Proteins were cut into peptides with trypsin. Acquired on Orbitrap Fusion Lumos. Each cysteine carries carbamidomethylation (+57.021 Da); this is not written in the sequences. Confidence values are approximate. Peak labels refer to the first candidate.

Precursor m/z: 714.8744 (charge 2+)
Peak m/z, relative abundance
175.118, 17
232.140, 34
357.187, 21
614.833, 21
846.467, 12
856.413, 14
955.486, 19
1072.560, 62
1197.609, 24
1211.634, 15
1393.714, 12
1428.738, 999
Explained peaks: 175.118 [y1] | 232.140 [y2] | 846.467 [y8] | 1072.560 [y10] | 614.833 [y11++] | 357.187 [b3] | 856.413 [b8] | 955.486 [b9] | 1197.609 [b11] | 1211.634 [y11-NH3] | 1428.738 [prec]
What it could be:
1) AERPESSVVLEGR (0.99)
Modifications: none
Monoisotopic mass: 1427.7369 Da
Mass error: -1.8 ppm
Measured neutral mass: 1427.734 Da
Residues the ladder does not order: A1-E2, P4-E5, S6-V8, L10-E11